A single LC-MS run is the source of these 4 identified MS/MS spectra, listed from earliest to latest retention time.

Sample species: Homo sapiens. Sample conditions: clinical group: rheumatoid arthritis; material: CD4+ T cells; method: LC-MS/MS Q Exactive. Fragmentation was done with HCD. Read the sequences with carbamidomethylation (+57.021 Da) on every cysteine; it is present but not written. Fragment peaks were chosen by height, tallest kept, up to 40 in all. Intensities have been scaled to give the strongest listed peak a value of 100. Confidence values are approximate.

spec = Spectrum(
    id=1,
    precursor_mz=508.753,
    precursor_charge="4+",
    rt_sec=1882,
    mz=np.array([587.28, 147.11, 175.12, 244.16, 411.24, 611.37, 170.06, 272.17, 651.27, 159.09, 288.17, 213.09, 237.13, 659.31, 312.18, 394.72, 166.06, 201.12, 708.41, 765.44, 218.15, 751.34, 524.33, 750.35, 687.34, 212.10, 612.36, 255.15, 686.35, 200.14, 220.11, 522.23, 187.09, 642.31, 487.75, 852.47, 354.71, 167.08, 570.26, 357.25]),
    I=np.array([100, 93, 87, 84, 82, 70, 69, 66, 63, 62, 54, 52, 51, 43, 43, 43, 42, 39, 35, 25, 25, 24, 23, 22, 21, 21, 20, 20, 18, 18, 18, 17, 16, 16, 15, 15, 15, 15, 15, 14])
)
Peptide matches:
- WISKQEYDESGPSIVHR picked at isotope +1: 90%
Elemental formula: C90H135N25O29
Matched peaks: W immonium 159.09; y1 175.12; a2 272.17; y2 312.18; y6 2+ 354.71; y3 411.24; y4 524.33; y5 611.37; y6 708.41; y13-NH3 2+ 750.35; y7 765.44; y8 852.47

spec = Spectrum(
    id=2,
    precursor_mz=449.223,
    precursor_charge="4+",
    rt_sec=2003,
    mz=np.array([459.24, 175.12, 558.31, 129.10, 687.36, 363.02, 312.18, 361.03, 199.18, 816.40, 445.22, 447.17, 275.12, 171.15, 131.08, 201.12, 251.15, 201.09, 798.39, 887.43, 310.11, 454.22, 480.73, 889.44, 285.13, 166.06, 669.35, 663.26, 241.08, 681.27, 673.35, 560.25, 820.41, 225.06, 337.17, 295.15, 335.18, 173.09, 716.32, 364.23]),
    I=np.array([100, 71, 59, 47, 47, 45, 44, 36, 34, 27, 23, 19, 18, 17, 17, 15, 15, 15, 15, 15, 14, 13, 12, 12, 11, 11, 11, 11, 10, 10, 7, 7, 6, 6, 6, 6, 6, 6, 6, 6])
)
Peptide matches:
- LLHHGDFSAEEVFHR: 99%
Elemental formula: C81H116N24O23; Protein: Transmembrane protein 43 (TMEM43, Q9BTV4); Taxon: Homo sapiens
Matched peaks: internal-AE-CO 173.09; y1 175.12; a2 199.18; internal-AE 201.09; b4 2+ 251.15; internal-HH 275.12; internal-FH 285.13; y2-NH3 295.15; internal-HGD 310.11; y2 312.18; y5-H2O 2+ 335.18; b6 2+ 337.17; b3 364.23; b8-H2O 2+ 445.22; internal-HHGD 447.17; b8 2+ 454.22; y3 459.24; b9-H2O 2+ 480.73; b5 558.31; y5-H2O 669.35; b6 673.35; y5 687.36; y6-H2O 798.39; y6 816.40; b7 820.41; y7 887.43; b8-H2O 889.44

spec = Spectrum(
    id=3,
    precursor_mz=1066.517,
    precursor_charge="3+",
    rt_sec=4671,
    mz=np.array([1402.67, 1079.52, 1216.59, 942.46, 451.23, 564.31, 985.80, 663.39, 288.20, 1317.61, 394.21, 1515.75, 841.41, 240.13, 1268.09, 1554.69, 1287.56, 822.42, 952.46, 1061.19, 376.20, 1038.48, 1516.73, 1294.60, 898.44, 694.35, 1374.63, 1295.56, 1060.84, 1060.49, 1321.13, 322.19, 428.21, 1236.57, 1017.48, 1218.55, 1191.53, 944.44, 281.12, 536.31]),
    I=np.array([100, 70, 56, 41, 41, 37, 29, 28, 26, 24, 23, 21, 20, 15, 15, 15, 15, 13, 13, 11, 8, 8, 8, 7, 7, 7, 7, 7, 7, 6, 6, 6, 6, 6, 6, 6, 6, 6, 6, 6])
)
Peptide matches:
- IEHGIITNWDDMEKIWHHTFYNELR: 90%
Elemental formula: C146H209N39O41S
Matched peaks: y2 288.20; b6 663.39; y5 694.35; y12 2+ 822.42; y6 841.41; b15 2+ 898.44; y7 942.46; y14 2+ 952.46; y23 3+ 985.80; p-NH3 3+ 1060.84; y8 1079.52; y9 1216.59; y19 2+ 1268.09; b11 1294.60; y10 1402.67; y11 1515.75; b13 1554.69

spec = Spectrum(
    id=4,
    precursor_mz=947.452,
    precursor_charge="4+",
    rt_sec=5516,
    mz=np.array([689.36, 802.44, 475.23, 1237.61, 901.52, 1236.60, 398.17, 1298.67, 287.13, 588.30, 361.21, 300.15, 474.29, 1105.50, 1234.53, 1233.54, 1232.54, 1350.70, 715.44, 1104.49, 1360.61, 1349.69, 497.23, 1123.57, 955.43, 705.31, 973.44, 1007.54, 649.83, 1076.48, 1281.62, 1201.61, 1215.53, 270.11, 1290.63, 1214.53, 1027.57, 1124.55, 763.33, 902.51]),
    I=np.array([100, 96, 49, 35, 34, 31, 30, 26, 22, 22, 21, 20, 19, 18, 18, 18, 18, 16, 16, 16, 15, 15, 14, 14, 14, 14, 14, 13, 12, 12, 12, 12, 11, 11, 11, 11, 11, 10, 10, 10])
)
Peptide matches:
- ALDFEQEMATAASSSSLEKSYELPDGQVITIGNER: 90%
Elemental formula: C161H256N42O61S
Matched peaks: internal-PDG 270.11; y2-NH3 287.13; b3 300.15; internal-PDGQ 398.17; y4 475.23; internal-PDGQV 497.23; y5 588.30; y12 2+ 649.83; y6 689.36; y7 802.44; y8 901.52; y11 1201.61; y12-NH3 1281.62; y24 2+ 1290.63; y12 1298.67